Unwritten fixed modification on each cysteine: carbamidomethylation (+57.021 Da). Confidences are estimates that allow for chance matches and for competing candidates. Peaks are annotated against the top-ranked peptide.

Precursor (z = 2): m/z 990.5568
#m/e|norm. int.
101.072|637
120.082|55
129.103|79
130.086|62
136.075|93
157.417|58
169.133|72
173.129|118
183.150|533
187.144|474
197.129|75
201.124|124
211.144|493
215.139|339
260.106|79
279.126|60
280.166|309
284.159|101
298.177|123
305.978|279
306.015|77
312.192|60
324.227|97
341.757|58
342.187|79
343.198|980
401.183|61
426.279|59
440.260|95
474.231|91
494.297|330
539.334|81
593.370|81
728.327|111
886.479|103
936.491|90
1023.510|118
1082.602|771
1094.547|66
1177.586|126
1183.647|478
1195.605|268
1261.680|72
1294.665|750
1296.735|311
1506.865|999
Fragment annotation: 440.260 -> y4, 539.334 -> y5, 886.479 -> y8, 1082.602 -> y10, 1183.647 -> y11, 1296.735 -> y12, 1506.865 -> y14, 215.139 -> b2, 343.198 -> b3, 129.103 -> y1-H2O, 130.086 -> y1-NH3, 197.129 -> b2-H2O, 187.144 -> a2, 183.150 -> internal PI-CO, 211.144 -> internal PI, 260.106 -> internal QM, 280.166 -> internal TPV-H2O, 298.177 -> internal TPV, 312.192 -> internal ITP, 324.227 -> internal PII, 342.187 -> internal MPI, 101.072 -> imm Q, 120.082 -> imm F
ID: TLQMPIITPVAFEVGHVK
Conf.: secure, 99%
Runners-up: -
Modifications: none | Chemical formula: C92H150N22O24S | Calculated mass: 1979.0914 Da | Precursor mass error: +3.9 ppm | Intensity explained: 69% | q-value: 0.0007 | Source protein: Bifunctional carbon monoxide dehydrogenase/acetyl-CoA synthase, subunit delta (CD630_07250, Q189S1) | Taxon: Clostridioides difficile | Measured neutral mass: 1979.099 Da | Residues the ladder does not order: T1-L2, P5-I6, P9-V10, A11-E13, G15-K18

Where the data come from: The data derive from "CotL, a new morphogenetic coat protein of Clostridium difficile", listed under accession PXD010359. The sample originates from Clostridioides difficile 630. Proteins were subjected to digestion with trypsin. Acquisition details: instrument Q Exactive HF, fragmentation HCD.